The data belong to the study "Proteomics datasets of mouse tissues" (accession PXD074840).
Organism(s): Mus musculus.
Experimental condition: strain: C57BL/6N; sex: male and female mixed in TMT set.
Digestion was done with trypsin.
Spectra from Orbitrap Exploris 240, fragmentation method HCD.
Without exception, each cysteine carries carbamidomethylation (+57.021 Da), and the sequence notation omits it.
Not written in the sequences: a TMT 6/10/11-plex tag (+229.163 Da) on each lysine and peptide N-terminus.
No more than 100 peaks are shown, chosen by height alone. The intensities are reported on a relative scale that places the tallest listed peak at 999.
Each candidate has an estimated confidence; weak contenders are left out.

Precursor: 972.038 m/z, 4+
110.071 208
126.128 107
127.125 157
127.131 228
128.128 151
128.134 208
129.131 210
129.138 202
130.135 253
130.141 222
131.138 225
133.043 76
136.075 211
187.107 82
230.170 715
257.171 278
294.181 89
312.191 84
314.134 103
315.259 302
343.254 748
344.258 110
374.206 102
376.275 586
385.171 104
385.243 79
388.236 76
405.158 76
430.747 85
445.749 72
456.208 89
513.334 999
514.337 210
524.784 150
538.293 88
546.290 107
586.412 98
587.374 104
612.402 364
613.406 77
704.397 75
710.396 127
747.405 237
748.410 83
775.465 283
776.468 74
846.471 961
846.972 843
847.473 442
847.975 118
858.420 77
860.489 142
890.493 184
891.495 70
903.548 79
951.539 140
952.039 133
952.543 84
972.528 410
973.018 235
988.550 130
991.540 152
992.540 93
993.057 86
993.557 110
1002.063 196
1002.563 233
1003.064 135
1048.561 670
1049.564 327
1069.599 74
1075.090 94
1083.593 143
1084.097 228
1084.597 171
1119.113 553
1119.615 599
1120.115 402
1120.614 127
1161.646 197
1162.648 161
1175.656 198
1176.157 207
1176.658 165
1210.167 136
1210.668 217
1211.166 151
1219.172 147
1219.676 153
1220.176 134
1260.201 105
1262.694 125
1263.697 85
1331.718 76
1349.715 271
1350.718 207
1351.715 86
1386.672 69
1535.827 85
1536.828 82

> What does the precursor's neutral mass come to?
By the relation M = (m/z − 1.00728) × 4, M is 3884.123 Da.

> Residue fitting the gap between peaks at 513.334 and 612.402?
The interval measures 99.068 and matches valine (V), residue mass 99.068.

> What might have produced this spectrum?
IPFCLQSCVKPLTYAISVSTLGTDYVHK
Confidence: confident, 99%

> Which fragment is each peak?
376.275 y1, 513.334 y2, 257.171 y2²⁺, 612.402 y3, 775.465 y4, 388.236 y4²⁺, 890.493 y5, 445.749 y5²⁺, 991.540 y6, 1048.561 y7, 524.784 y7²⁺, 1161.646 y8, 1262.694 y9, 1349.715 y10, 1535.827 y12, 343.254 b1, 587.374 b3, 747.405 b4, 860.489 b5, 988.550 b6, 846.471 b10²⁺, 951.539 b12²⁺, 1002.063 b13²⁺, 1083.593 b14²⁺, 1119.113 b15²⁺, 1175.656 b16²⁺, 1219.172 b17²⁺, 1331.718 y10-H2O, 993.057 b13-H2O²⁺, 1075.090 b14-NH3²⁺, 1210.167 b17-H2O²⁺, 1260.201 b18-NH3²⁺, 315.259 a1, 187.107 SV internal, 294.181 PLT-H2O internal, 312.191 PLT internal, 405.158 PFC internal, 546.290 PLTYA internal, 704.397 SCVK internal, 110.071 immonium H, 133.043 immonium C(cam), 136.075 immonium Y, 230.170 intact tag, 126.128 tag reporter, 127.125 tag reporter, 127.131 tag reporter, 128.128 tag reporter, 128.134 tag reporter, 129.131 tag reporter, 129.138 tag reporter, 130.135 tag reporter, 130.141 tag reporter, 131.138 tag reporter, 344.258 b1 13C, 514.337 y2 13C, 613.406 y3 13C, 748.410 b4 13C, 776.468 y4 13C, 846.972 b10²⁺ 13C, 847.473 b10²⁺ 13C2, 847.975 b10²⁺ 13C3, 891.495 y5 13C, 952.039 b12²⁺ 13C, 952.543 b12²⁺ 13C2, 992.540 y6 13C, 993.557 b13-H2O²⁺ 13C, 1002.563 b13²⁺ 13C, 1003.064 b13²⁺ 13C2, 1049.564 y7 13C, 1084.097 b14²⁺ 13C, 1084.597 b14²⁺ 13C2, 1119.615 b15²⁺ 13C, 1120.115 b15²⁺ 13C2, 1120.614 b15²⁺ 13C3, 1162.648 y8 13C, 1176.157 b16²⁺ 13C, 1176.658 b16²⁺ 13C2, 1210.668 b17-H2O²⁺ 13C, 1211.166 b17-H2O²⁺ 13C2, 1219.676 b17²⁺ 13C, 1220.176 b17²⁺ 13C2, 1263.697 y9 13C, 1350.718 y10 13C, 1351.715 y10 13C2, 1536.828 y12 13C